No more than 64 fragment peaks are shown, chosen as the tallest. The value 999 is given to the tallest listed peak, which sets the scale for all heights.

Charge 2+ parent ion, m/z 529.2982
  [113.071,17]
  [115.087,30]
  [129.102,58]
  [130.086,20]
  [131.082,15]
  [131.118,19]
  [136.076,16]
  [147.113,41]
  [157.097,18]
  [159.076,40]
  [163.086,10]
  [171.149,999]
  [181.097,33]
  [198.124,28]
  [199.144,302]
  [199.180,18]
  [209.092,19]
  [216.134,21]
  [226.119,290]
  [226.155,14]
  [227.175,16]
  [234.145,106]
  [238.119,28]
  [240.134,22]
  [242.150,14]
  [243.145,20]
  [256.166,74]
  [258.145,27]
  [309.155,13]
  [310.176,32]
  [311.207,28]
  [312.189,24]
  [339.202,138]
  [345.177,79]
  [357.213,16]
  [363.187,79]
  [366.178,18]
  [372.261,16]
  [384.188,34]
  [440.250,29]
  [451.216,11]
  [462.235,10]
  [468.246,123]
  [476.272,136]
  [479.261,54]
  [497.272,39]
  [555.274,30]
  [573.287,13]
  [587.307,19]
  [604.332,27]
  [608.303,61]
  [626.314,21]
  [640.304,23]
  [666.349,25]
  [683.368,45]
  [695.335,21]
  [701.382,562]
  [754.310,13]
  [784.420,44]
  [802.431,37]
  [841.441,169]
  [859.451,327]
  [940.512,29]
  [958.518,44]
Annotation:
m/z 171.15: a2
m/z 701.38: y6
m/z 859.45: y8
m/z 199.14: b2
m/z 226.12: internal PQ
m/z 841.44: y8-H2O
m/z 339.20: b4-H2O
m/z 476.27: y4
m/z 468.25: internal PQIE
m/z 234.15: y2
m/z 345.18: y3-H2O
m/z 363.19: y3
m/z 256.17: b3
m/z 129.10: y1-H2O
m/z 683.37: y6-H2O
m/z 784.42: y7-H2O
m/z 958.52: y9
m/z 147.11: y1
m/z 159.08: internal GT
m/z 802.43: y7
m/z 384.19: internal GTPQ
m/z 555.27: internal PQIES
m/z 940.51: y9-H2O
m/z 440.25: internal TPQI
m/z 198.12: internal PQ-CO
m/z 604.33: y5
m/z 258.15: internal VGT
m/z 240.13: internal VGT-H2O
m/z 216.13: y2-H2O
m/z 130.09: y1-NH3
m/z 587.31: y5-NH3
m/z 157.10: internal VG
m/z 357.21: b4
m/z 131.08: internal GT-CO
m/z 242.15: internal QI
Proposed sequence: VVGTPQIESK
P(correct): 0.99
Competing matches: none
PTMs: none
Theoretical neutral mass: 1056.5815 Da
Precursor mass error: +0.3 ppm
Matched intensity: 86%
Backbone bonds with an ion: 9 of 9
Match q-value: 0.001
Protein: MICOS complex subunit MIC60 (LOC118270324, A0A9R0D698)
Neutral mass: 1056.582 Da

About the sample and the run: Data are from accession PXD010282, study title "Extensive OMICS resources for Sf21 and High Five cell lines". Species in the dataset: Spodoptera frugiperda and Trichoplusia ni. Digestion of the proteins employed trypsin. Note that fragments of known charge are reported as if singly charged.